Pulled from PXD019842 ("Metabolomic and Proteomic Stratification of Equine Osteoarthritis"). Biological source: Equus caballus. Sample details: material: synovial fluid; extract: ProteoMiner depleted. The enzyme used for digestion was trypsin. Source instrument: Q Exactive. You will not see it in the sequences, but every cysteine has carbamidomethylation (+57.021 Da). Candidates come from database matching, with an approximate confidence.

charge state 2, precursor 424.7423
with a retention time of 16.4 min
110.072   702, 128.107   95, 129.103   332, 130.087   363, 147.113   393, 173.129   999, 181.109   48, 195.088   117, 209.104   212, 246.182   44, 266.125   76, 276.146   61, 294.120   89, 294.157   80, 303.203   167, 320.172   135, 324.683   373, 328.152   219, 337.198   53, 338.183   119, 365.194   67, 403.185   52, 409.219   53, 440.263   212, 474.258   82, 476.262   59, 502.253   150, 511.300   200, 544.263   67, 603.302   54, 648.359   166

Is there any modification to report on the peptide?
No.

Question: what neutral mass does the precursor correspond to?
The neutral mass is 847.470 Da, from (m/z − 1.00728) × 2.

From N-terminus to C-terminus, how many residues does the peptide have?
8 residues long.

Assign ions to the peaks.
y1 +K at 147.11, y2 +V at 246.18, y3 +G at 303.20, y4 +H at 440.26, y5 +A at 511.30, y6 +H at 648.36, y6²⁺ at 324.68, b3 +SIH at 338.18, b4 +A at 409.22, b6 +HG at 603.30, y1-H2O at 129.10, y1-NH3 at 130.09, b3-H2O at 320.17, a2 at 173.13, internal-HA-CO at 181.11, internal-HG at 195.09, internal-HA at 209.10, internal-AHG at 266.13, internal-HGV at 294.16, internal-AHGV at 365.19, internal-HAHG at 403.19, imm. H at 110.07

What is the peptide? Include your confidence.
  SIHAHGVK (confidence 0.99)

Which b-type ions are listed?
b3, b4 and b6.

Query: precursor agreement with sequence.
A theoretical m/z of 424.7405 puts the error at +4.3 ppm.